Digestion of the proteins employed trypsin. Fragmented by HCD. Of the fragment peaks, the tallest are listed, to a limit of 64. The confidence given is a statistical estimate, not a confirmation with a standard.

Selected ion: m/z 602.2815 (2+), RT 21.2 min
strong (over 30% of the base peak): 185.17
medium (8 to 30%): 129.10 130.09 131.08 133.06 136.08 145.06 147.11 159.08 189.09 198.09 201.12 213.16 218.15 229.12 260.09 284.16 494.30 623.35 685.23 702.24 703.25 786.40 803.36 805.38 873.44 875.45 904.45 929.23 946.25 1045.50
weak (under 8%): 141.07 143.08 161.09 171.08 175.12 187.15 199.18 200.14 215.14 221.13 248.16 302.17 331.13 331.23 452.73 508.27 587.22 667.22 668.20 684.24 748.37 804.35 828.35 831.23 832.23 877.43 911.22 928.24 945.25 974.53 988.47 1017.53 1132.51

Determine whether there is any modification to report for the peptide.
No, nothing to report.

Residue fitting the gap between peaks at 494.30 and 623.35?
The two peaks differ by 129.05; this matches glutamate (E), residue mass 129.04.

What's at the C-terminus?
K, lysine.

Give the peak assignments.
129.10 y1-H2O; 130.09 y1-NH3; 131.08 a2; 136.08 imm Y; 141.07 b2-H2O; 147.11 y1; 159.08 b2; 198.09 b3-H2O; 200.14 y2-H2O; 201.12 y2-NH3; 218.15 y2; 260.09 int. SGD; 331.13 b4; 331.23 y3; 494.30 y4; 623.35 y5; 786.40 y6; 873.44 y7; 988.47 y8; 1045.50 y9; 1132.51 y10

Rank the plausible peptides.
ASGDSYEYLAK
Confidence: 0.99